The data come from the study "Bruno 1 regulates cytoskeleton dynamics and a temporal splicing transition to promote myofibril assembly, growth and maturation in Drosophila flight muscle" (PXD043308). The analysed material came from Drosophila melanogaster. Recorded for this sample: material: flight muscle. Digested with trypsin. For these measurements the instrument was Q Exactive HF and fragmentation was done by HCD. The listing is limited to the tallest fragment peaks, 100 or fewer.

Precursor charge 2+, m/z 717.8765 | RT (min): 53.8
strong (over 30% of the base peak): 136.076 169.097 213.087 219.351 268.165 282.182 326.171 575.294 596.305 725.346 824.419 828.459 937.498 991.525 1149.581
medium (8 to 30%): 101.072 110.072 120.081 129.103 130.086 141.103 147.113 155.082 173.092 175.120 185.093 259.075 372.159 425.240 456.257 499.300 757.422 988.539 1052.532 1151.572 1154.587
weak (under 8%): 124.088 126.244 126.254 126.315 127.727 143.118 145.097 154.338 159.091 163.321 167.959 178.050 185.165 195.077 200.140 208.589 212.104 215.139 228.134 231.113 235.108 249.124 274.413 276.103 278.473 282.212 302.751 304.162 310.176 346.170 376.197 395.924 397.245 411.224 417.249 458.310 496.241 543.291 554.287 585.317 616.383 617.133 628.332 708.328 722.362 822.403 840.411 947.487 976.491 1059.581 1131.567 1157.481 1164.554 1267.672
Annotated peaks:
- 101.072: immonium Q
- 129.103: y(1)-H2O
- 130.086: y(1)-NH3
- 136.076: immonium Y
- 145.097: a(2)
- 147.113: y(1)
- 155.082: b(2)-H2O
- 173.092: b(2)
- 268.165: b(3)-H2O
- 310.176: y(2)
- 326.171: int IPD
- 411.224: y(3)
- 425.240: int PDLV
- 554.287: int PDLVE
- 575.294: y(10)^2
- 596.305: y(5)
- 708.328: y(6)-NH3
- 725.346: y(6)
- 824.419: y(7)
- 937.498: y(8)
- 1052.532: y(9)
- 1131.567: y(10)-H2O
- 1149.581: y(10)
Top candidate: ATIPDLVEGQTYK
Chance of being right: 0.99
Modified residues: none; Elemental formula: C64H103N15O22; Calculated monoisotopic mass: 1433.7402 Da; Explained intensity: 45%; Bond coverage: 10 of 12; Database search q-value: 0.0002; Protein: Bent, isoform F (bt, D1YSG0); Taxon: Drosophila melanogaster; Precursor neutral mass: 1433.738 Da; Order taken from the database: A1-T2, G9-Q10